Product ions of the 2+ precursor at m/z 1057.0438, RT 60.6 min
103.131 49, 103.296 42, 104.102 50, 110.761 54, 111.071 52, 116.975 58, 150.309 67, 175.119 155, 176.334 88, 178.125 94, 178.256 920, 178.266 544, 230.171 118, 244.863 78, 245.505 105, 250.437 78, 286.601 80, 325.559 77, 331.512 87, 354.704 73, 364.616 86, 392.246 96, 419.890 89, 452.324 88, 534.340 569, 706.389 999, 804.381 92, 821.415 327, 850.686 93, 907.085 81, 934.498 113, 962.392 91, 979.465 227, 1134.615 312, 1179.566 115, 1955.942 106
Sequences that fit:
- [+304.2071]-SQSEQDTVLN[+0.9840]GDFIVR (90%)
Modifications: a TMTpro tag on the N-terminus and deamidation on N10
Precursor mass error: +3.3 ppm
Bond coverage: 7 of 15
Taxon: Mus musculus
Observed mass: 2112.073 Da
Stretches of unproven order: Q2-D6, T7-V8, G11-D12, F13-V15
Matched peaks:
  175.119 y1
  392.246 b1
  534.340 y4
  706.389 y6
  804.381 y7-NH3
  821.415 y7
  934.498 y8
  979.465 b6
  1134.615 y10

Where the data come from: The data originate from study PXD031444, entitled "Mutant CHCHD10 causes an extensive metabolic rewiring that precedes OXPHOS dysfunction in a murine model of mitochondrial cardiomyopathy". The sample derives from Mus musculus. The sample: material: heart. For digestion, trypsin was used. Measured on Orbitrap Fusion Lumos (HCD).